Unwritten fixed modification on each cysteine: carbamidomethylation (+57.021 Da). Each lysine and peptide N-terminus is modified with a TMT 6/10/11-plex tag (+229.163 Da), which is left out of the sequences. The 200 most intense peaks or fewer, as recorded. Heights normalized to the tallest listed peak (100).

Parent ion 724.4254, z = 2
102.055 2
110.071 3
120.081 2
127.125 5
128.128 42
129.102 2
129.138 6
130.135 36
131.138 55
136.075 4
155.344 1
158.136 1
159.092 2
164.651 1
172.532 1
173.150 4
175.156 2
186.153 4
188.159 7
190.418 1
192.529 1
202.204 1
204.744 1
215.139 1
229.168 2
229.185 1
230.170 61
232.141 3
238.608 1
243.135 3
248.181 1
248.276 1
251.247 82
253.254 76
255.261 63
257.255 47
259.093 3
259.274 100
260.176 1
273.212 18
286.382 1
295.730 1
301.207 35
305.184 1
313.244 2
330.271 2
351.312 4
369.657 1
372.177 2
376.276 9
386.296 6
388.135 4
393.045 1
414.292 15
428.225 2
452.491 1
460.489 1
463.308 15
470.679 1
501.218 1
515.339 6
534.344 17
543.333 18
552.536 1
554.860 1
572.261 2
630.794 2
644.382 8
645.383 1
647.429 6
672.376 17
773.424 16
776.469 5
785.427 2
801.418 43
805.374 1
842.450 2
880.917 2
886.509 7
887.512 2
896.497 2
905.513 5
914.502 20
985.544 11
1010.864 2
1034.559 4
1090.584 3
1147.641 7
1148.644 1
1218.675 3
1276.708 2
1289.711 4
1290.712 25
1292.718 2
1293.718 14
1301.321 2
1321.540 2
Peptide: ALEEEIASK
Certainty: 99%
Other contenders: -
Mods: only the fixed ones | Calculated mass: 1446.8336 Da | Precursor error: +1.9 ppm | Explained intensity: 50% | Cleavages seen: 8 of 8 | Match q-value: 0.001 | Source protein: Ras GTPase-activating-like protein IQGAP1 (MGAL_10B071058, A0A8B6EJ05) | Position in protein: 1028-1036 | Taxon: Mytilus galloprovincialis | Order taken from the database: none
Fragment ions: 376.28 is y1 | 463.31 is y2 | 534.34 is y3 | 647.43 is y4 | 776.47 is y5 | 905.51 is y6 | 1034.56 is y7 | 1147.64 is y8 | 301.21 is b1 | 414.29 is b2 | 543.33 is b3 | 672.38 is b4 | 801.42 is b5 | 914.50 is b6 | 985.54 is b7 | 896.50 is b6-H2O | 273.21 is a1 | 386.30 is a2 | 515.34 is a3 | 644.38 is a4 | 773.42 is a5 | 886.51 is a6 | 372.18 is LEE internal | 388.14 is EEE internal | 501.22 is LEEE internal | 102.06 is E immonium | 230.17 is whole tag | 127.13 is reporter | 128.13 is reporter | 129.14 is reporter | 130.14 is reporter | 131.14 is reporter | 645.38 is a4 13C | 887.51 is a6 13C | 1148.64 is y8 13C

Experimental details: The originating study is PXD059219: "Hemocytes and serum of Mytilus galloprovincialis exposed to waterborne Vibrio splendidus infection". Material from Mytilus galloprovincialis was analysed. Sample details: run type: fraction series; material: hemocytes; tmt mix: 5 control and 5 Vibrio splendidus infected pools; fraction: high pH fraction 3. Cleavage enzyme: trypsin. Instrument used: LTQ Orbitrap Elite.